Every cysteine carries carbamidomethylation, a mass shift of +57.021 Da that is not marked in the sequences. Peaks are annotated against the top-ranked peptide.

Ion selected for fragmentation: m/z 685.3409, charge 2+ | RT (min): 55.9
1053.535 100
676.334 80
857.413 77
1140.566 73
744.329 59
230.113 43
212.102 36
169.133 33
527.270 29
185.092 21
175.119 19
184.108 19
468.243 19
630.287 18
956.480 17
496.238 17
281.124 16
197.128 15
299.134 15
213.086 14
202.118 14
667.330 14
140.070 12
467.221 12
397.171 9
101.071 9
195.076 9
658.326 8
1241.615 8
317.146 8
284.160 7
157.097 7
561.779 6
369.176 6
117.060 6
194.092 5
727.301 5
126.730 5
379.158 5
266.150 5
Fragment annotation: 175.119: y1 +R, 467.221: y3 +YE, 630.287: y4 +Y, 744.329: y5 +N, 857.413: y6 +I, 956.480: y7 +V, 1053.535: y8 +P, 527.270: y8(2+), 1140.566: y9 +S, 1241.615: y10 +T, 230.113: b2 +QT, 317.146: b3 +S, 727.301: y5-17, 561.779: y9-18(2+), 212.102: b2-18, 213.086: b2-17, 299.134: b3-18, 397.171: b4-17, 496.238: b5-17, 101.071: a1, 202.118: a2, 676.334: precursor-18(2+), 157.097: internal SP-28, 169.133: internal PV-28, 185.092: internal SP, 197.128: internal PV, 266.150: internal SPV-18, 284.160: internal SPV
ID: QTSPVINYYER (confidence 0.99)
PTMs: none
Molecular formula: C61H92N16O20
Calculated monoisotopic mass: 1368.6674 Da
Matched intensity: 86%
Neutral mass: 1368.667 Da
Residues whose order the peaks leave open: Y9-E10

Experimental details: Organism of origin: Marchantia polymorpha. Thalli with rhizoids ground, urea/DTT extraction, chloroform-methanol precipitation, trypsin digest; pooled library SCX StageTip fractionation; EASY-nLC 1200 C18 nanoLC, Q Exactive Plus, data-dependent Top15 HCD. Sample conditions: run type: fraction series; material: thallus with rhizoids; pooled conditions: Tak-1, Tak-2, Mpfer-1, Mpmri-1; extract: strong cation exchange fractionation; fraction: SCX fraction 6. Digested with trypsin. Instrument: Q Exactive Plus (fragmentation by HCD).